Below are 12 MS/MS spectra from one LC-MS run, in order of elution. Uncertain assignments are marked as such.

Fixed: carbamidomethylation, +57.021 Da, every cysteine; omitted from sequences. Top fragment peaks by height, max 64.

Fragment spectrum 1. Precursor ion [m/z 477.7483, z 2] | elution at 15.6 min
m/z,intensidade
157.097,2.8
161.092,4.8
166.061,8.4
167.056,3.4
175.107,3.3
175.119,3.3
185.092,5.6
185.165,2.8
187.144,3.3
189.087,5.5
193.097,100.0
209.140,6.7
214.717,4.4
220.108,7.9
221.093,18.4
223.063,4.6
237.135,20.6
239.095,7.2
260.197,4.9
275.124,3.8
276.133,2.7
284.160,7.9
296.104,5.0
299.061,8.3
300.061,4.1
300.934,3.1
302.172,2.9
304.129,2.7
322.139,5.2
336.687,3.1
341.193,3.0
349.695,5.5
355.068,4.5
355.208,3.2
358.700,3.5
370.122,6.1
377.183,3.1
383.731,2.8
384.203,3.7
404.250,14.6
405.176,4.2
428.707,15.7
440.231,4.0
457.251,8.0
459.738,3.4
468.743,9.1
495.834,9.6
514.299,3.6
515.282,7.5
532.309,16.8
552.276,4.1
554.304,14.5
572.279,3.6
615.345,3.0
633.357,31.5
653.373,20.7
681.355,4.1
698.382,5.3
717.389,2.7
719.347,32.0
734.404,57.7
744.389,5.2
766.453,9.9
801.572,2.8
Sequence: GYTTQGSLK - probable
PTMs: none | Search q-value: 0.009 | Neutral mass: 953.482 Da
Assignments: a2 at 193.097; b2 at 221.093; y2 at 260.197; b3-H2O at 304.129; b3 at 322.139; y7-H2O++ at 358.700; y4 at 404.250; b4-H2O at 405.176; y8-H2O++ at 440.231; prec-H2O++ at 468.743; y5-H2O at 514.299; y5-NH3 at 515.282; y5 at 532.309; y6-H2O at 615.345; y6 at 633.357; y7 at 734.404

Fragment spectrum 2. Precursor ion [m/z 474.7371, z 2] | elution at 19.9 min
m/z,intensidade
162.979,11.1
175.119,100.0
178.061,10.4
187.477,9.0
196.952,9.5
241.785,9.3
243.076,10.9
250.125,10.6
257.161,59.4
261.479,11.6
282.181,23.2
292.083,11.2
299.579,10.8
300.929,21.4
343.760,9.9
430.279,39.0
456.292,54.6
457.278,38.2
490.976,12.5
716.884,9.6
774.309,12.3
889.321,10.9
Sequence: no peptide assigned
Neutral mass: 947.460 Da

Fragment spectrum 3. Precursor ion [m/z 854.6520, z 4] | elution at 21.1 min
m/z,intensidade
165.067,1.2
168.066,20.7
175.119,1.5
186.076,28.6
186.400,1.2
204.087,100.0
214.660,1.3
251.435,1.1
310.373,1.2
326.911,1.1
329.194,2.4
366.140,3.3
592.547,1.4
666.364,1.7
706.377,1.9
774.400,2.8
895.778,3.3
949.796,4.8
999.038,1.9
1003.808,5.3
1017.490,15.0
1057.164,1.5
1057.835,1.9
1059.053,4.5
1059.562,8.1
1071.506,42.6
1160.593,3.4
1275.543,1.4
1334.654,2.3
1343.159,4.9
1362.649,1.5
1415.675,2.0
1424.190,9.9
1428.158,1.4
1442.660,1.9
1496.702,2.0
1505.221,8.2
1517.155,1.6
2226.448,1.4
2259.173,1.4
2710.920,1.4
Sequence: unassigned
Neutral mass: 3414.579 Da

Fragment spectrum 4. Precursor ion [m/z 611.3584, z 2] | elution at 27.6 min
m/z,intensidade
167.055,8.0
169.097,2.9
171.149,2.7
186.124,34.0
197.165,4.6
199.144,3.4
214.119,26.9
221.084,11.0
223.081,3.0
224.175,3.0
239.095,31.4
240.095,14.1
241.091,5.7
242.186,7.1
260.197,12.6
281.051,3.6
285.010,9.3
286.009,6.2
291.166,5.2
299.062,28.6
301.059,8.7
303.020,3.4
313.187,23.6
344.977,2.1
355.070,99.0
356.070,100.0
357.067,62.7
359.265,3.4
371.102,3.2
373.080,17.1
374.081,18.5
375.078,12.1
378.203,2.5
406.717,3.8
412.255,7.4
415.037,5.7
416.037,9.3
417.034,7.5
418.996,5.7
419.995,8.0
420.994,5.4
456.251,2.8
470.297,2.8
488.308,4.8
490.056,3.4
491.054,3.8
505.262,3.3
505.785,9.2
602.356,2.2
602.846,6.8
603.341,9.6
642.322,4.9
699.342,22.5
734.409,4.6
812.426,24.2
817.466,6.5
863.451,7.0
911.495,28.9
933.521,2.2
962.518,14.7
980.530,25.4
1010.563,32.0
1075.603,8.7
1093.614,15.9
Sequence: unassigned
Neutral mass: 1220.702 Da

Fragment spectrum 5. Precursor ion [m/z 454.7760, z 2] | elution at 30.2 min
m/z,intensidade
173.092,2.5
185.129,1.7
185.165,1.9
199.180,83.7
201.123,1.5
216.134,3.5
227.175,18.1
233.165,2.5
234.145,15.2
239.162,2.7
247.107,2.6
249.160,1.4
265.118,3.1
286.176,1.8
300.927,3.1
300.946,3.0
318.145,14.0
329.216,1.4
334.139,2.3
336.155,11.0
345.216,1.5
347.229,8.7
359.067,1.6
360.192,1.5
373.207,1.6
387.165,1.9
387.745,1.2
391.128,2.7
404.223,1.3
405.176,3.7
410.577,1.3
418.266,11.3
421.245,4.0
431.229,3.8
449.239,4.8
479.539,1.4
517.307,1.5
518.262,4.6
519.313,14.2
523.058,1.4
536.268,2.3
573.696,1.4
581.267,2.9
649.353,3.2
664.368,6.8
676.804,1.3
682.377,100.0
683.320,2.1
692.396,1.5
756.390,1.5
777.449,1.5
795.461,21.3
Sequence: IIYTALSK - secure
PTMs: none | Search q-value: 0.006 | Neutral mass: 907.537 Da
Assignments: internal TA at 173.092; internal AL at 185.129; a2 at 199.180; y4-NH3++ at 201.123; y2-H2O at 216.134; b2 at 227.175; y2 at 234.145; internal YT-H2O at 247.107; internal YT at 265.118; internal TAL at 286.176; internal YTA-H2O at 318.145; y3-H2O at 329.216; internal YTA at 336.155; y3 at 347.229; internal TALS at 373.207; y4 at 418.266; internal IYTA at 449.239; y5 at 519.313; y6-H2O at 664.368; y6 at 682.377; y7-H2O at 777.449; y7 at 795.461

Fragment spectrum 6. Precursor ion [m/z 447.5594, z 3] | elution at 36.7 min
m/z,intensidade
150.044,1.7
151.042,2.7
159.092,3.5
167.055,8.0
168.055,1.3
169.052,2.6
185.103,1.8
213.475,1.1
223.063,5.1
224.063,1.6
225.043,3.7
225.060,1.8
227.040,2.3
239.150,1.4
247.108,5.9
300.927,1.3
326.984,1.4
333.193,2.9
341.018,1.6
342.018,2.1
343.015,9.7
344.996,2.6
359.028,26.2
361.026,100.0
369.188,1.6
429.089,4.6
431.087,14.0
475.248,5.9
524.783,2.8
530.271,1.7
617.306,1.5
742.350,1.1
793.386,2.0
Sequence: EYVRPDFTWK - probable
PTMs: none | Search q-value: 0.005 | Neutral mass: 1339.656 Da
Assignments: immonium W at 159.092; y2 at 333.193; y7++ at 475.248; y8++ at 524.783; b4-H2O at 530.271; b6-H2O at 742.350; y6 at 793.386

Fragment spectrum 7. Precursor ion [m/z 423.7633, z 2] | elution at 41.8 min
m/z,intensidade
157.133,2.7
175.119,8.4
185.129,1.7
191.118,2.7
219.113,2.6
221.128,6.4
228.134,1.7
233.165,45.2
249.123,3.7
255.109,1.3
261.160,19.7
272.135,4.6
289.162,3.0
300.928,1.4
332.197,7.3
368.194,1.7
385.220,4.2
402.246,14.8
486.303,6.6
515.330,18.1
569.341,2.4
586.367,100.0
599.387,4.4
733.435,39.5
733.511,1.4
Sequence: IFAILNR - probable
PTMs: none | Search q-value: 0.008 | Neutral mass: 845.512 Da
Assignments: internal AI-CO at 157.133; y1 at 175.119; internal AI at 185.129; internal FA-CO at 191.118; internal FA at 219.113; internal LN at 228.134; a2 at 233.165; b2 at 261.160; y2-NH3 at 272.135; y2 at 289.162; b3 at 332.197; y3-NH3 at 385.220; y3 at 402.246; y4 at 515.330; y5-NH3 at 569.341; y5 at 586.367; y6 at 733.435

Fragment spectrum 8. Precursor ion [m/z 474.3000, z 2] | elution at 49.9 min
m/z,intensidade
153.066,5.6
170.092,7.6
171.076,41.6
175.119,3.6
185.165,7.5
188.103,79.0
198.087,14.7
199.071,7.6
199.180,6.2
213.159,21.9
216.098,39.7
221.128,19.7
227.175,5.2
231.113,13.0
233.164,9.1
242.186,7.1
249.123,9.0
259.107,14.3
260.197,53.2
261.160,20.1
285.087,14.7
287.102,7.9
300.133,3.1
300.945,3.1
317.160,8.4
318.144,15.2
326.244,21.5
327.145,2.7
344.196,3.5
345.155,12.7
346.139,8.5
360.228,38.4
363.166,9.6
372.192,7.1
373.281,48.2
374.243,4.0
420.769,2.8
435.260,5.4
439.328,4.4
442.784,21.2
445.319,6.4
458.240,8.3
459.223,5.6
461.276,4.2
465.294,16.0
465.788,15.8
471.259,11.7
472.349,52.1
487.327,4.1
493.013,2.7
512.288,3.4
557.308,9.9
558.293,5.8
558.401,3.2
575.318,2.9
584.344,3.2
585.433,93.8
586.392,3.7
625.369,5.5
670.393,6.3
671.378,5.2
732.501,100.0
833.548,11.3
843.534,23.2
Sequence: NTFLVILK - secure
PTMs: none | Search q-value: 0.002 | Neutral mass: 946.585 Da
Assignments: internal LV-CO at 185.165; a2 at 188.103; b2-H2O at 198.087; b2-NH3 at 199.071; internal IL-CO at 199.180; internal LV at 213.159; b2 at 216.098; internal TF-CO at 221.128; internal IL at 227.175; internal TF-H2O at 231.113; internal FL-CO at 233.164; y2-H2O at 242.186; internal TF at 249.123; y2 at 260.197; internal FL at 261.160; internal LVI at 326.244; b3-H2O at 345.155; b3-NH3 at 346.139; internal FLV at 360.228; b3 at 363.166; y3 at 373.281; internal LVIL at 439.328; b4-H2O at 458.240; b4-NH3 at 459.223; internal TFLV at 461.276; prec-H2O++ at 465.294; prec-NH3++ at 465.788; y4 at 472.349; b5-H2O at 557.308; b5-NH3 at 558.293; b5 at 575.318; y5 at 585.433; b6-H2O at 670.393; b6-NH3 at 671.378; y6 at 732.501; y7 at 833.548

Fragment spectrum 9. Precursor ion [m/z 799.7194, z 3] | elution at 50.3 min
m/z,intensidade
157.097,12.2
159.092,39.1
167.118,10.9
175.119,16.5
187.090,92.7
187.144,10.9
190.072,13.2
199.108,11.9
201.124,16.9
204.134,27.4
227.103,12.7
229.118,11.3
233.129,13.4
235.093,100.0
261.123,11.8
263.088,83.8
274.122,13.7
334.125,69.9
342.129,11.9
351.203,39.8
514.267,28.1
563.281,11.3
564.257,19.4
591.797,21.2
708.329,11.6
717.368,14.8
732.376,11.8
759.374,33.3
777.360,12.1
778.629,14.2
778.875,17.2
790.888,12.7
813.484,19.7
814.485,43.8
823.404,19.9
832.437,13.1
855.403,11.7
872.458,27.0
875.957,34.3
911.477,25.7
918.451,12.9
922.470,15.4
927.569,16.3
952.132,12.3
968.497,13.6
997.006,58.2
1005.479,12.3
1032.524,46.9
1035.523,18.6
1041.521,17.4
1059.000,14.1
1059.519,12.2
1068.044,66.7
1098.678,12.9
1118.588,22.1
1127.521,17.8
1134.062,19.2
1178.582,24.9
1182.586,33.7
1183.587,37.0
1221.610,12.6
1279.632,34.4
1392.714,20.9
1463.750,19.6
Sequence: MMAAGNASSLALTHEGEVLYFGK - probable
PTMs: none | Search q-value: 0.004 | Neutral mass: 2396.136 Da
Assignments: internal SL at 201.124; y2 at 204.134; internal EV at 229.118; a2 at 235.093; b2 at 263.088; internal MAA at 274.122; b3 at 334.125; y3 at 351.203; y4 at 514.267; y13++ at 732.376; y15++ at 832.437; y16++ at 875.957; y17++ at 911.477; y18++ at 968.497; y19++ at 997.006; y20++ at 1032.524; y9 at 1041.521; y21-NH3++ at 1059.519; y21++ at 1068.044; y10 at 1178.582; y11 at 1279.632; y12 at 1392.714; y13 at 1463.750

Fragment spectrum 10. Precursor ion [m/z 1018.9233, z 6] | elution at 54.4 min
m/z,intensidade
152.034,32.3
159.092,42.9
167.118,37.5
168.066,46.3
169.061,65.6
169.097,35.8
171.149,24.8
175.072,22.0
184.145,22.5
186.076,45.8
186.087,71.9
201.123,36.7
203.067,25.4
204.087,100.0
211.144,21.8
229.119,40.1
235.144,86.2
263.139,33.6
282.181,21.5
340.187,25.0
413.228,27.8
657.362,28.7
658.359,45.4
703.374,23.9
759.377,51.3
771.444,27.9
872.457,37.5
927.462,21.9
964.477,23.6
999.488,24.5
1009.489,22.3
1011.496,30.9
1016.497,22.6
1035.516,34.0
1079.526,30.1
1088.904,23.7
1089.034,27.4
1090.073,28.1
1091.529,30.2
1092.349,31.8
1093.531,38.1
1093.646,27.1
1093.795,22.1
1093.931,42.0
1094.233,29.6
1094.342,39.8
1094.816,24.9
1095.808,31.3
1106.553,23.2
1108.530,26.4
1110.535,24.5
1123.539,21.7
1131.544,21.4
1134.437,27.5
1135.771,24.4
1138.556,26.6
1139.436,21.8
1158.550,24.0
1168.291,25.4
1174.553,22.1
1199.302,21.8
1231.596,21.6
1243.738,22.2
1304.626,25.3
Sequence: none found
Neutral mass: 6107.496 Da

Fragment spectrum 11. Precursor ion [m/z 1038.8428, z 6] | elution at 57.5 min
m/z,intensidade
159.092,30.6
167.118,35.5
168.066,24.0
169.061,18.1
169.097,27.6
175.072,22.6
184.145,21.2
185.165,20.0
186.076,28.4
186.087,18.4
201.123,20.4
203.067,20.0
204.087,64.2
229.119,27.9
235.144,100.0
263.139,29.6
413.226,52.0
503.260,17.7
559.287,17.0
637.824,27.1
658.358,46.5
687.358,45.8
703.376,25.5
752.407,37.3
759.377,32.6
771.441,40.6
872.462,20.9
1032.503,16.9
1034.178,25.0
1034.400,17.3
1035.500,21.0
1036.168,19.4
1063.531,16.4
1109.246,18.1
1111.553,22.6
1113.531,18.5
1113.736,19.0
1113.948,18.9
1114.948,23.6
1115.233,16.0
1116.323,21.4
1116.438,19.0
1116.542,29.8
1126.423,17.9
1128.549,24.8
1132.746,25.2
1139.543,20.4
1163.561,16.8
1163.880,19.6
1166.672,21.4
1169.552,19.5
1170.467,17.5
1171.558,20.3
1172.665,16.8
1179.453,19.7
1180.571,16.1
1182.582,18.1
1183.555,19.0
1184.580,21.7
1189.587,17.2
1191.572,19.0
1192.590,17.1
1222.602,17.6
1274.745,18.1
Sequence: no peptide assigned
Neutral mass: 6227.013 Da

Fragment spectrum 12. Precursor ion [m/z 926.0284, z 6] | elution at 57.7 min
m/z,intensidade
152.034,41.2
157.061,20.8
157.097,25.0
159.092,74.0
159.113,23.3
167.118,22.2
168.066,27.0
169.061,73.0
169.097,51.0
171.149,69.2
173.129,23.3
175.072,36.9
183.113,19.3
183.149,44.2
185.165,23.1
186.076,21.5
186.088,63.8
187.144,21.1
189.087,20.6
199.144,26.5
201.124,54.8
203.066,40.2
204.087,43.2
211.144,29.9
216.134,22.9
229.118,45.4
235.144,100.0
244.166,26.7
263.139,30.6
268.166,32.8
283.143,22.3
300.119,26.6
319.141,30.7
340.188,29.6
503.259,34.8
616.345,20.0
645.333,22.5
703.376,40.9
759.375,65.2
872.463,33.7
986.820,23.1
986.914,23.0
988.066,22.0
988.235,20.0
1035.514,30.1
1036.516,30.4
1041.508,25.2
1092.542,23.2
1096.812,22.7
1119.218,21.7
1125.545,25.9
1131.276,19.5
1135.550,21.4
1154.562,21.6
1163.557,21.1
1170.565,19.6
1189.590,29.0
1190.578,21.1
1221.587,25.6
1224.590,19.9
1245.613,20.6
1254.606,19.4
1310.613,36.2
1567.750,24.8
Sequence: no reliable match
Neutral mass: 5550.127 Da

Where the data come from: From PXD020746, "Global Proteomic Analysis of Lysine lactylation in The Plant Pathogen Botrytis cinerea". Recorded for this sample: organism: Botrytis cinerea; strain: B05.10; material: mycelium; genotype: wild type; medium: YEPD; extract: anti-lactyllysine enriched tryptic peptides. Digest: trypsin. Instrument: Q Exactive HF, HCD.